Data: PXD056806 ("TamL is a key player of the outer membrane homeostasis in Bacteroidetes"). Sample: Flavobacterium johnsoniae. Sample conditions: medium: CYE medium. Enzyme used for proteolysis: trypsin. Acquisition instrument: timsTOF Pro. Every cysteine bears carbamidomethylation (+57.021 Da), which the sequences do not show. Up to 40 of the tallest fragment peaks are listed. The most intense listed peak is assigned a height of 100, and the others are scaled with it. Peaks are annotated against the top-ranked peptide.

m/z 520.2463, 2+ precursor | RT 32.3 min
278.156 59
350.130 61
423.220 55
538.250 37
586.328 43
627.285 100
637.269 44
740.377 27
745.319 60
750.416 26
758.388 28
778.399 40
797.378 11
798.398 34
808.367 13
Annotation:
278.156,y2 +MK
627.285,y5 +DAY
740.377,y6 +I
797.378,y7 +G
745.319,b7-NH3
Hits:
  QNGIDAYMK [0.99]
PTMs: none
Molecular formula: C44H70N12O15S
Calculated mass: 1038.4804 Da
Explained intensity: 40%
Bonds covered: 4 of 8
Source protein: Candidate esterase Carbohydrate esterase family 4 (Fjoh_3917, A5FCZ8)
Neutral mass: 1038.478 Da